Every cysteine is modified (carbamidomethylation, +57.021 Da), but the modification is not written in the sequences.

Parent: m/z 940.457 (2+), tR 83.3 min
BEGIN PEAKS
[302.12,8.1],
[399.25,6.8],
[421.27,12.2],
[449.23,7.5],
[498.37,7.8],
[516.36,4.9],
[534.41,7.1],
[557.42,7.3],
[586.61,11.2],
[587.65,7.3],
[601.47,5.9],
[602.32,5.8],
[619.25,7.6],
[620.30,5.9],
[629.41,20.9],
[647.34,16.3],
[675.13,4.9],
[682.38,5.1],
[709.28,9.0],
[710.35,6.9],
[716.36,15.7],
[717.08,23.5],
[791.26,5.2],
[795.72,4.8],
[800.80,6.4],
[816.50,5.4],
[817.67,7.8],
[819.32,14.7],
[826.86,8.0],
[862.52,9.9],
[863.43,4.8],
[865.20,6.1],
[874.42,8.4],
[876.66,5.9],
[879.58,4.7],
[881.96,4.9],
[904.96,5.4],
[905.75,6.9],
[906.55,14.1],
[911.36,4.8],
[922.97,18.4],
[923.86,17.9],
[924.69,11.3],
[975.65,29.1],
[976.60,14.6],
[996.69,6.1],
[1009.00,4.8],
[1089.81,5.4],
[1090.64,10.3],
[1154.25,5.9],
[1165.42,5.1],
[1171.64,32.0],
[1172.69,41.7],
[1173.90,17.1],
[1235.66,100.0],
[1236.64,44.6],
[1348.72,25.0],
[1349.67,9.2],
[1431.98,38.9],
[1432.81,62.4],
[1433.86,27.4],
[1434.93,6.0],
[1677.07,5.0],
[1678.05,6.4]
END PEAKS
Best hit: DEGFPYPVLQDASGTVGK (prob. 90%)
Modified residues: none
Molecular formula: C84H126N20O29
Theoretical neutral mass: 1878.9000 Da
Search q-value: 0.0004
Taxon: Myxococcus xanthus
Neutral mass: 1878.899 Da
Order taken from the database: D1-G3, P5-Y6, P7-V8, Q10-D11, A12-V16, G17-K18
Assigned peaks: y14 at 1431.98 | y12 at 1171.64 | y10 at 975.65 | y8-H2O or y14²⁺ at 716.36 | y10 13C at 976.60 | a4 at 421.27 | y12²⁺ at 586.61 | y9 at 862.52 | b6 at 709.28 | b3 at 302.12 | y7 at 619.25 | b4 at 449.23 | b16 13C at 1678.05 | y7-H2O at 601.47 | b16 at 1677.07 | y9 13C at 863.43

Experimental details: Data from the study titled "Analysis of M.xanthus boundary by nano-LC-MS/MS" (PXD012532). The analysed material came from Myxococcus xanthus DK 1622. Colony cells at interaction zone scraped from CTT agar, sonicated in PBS, reduced/alkylated, filter desalted, trypsin in-solution digest, ZipTip C18; nano-LC C18 (Reprosil) 120 min gradient, LTQ Orbitrap Velos Pro, DDA top10 CID. The sample: strain: DK1622; material: colony cells from interaction zone; medium: CTT agar (1.5%); pairing: wild type with wild type (non-boundary); genotype: wild type. Proteolytic enzyme: trypsin. The measurements used LTQ Orbitrap Velos as the mass spectrometer and CID for fragmentation. Fragments were measured at unit resolution, so match them within 0.5 m/z.